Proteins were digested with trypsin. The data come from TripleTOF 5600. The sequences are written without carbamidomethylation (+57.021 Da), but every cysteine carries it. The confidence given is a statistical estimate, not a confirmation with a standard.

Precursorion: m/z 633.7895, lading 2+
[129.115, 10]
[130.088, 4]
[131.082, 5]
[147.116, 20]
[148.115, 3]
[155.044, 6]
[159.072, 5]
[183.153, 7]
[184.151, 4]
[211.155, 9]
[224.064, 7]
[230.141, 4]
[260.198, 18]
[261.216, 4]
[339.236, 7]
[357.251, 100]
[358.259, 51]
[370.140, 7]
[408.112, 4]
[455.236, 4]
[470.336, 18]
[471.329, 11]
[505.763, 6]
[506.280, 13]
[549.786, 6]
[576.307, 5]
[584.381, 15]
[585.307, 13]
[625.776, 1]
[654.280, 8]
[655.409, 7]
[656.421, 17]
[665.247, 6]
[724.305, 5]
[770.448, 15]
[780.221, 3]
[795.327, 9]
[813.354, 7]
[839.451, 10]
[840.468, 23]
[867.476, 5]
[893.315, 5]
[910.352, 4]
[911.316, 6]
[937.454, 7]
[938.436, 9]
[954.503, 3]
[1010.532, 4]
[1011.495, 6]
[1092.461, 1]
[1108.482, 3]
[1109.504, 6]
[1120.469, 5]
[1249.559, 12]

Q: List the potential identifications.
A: ASGNS(+79.97)DANLPLK, probability 0.90; AS(+79.97)GNSDANLPLK, probability 0.10
The doubt is over which residue is modified.

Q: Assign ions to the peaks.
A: y1-NH3 at 130.088, a2 at 131.082, y1 at 147.116, y2 at 260.198, y3 at 357.251, y4 at 470.336, y10-H3PO4^2 at 505.763, y5 at 584.381, y6 at 655.409, y7 at 770.448, b8-NH3 at 780.221, y8-H3PO4 at 839.451, b9-NH3 at 893.315, b9 at 910.352, y8 at 937.454, y10-H3PO4 at 1010.532, b11 at 1120.469

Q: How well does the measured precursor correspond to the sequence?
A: The m/z calculates to 633.7899, so the error is -0.7 ppm.

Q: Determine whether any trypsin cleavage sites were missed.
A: Zero.